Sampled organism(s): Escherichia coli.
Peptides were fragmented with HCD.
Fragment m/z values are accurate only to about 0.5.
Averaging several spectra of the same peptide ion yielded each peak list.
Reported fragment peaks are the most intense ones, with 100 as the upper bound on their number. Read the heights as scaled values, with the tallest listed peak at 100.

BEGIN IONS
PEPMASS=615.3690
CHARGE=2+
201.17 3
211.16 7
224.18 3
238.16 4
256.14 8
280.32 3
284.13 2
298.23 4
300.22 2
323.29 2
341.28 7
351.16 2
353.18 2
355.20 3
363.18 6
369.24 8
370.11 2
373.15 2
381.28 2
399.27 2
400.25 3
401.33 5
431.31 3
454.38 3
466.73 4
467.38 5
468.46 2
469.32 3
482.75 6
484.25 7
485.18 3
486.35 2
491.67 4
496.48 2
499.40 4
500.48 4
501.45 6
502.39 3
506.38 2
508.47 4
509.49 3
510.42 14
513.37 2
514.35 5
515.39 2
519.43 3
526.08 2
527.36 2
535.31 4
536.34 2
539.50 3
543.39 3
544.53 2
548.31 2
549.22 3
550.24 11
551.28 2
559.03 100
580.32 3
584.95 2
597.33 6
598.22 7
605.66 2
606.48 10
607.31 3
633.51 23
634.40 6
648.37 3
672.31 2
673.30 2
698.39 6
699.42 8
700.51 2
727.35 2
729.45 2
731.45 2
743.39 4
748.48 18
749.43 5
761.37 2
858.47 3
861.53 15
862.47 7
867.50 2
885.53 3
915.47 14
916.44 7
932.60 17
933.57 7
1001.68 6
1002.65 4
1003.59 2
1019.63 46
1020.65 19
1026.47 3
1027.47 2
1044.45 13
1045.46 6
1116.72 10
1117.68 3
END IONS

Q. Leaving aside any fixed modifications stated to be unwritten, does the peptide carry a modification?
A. Modified: yes (a heavy SILAC label on L10).

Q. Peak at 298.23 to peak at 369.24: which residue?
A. Here the gap is 71.01, a match for alanine (A) with its residue mass of 71.04.

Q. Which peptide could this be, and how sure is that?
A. LPSALDNRPL(+6.02)K
Match probability: 99%
Could also be: none close

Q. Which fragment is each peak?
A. 211.16 (b2+) | 298.23 (b3+) | 341.28 (a4+) | 351.16 (b4-H2O+) | 369.24 (b4+) | 370.11 (b4+ isotope) | 510.42 (y9++) | 519.43 (y4+) | 559.03 (y10++) | 597.33 (b6+) | 606.48 (precursor-H2O++) | 633.51 (y5+) | 634.40 (y5+ isotope) | 731.45 (y6-NH3+) | 748.48 (y6+) | 749.43 (y6+ isotope) | 861.53 (y7+) | 862.47 (y7+ isotope) | 867.50 (b8+) | 915.47 (y8-NH3+) | 916.44 (y8-NH3+ isotope) | 932.60 (y8+) | 933.57 (y8+ isotope) | 1019.63 (y9+) | 1020.65 (y9+ isotope) | 1116.72 (y10+) | 1117.68 (y10+ isotope)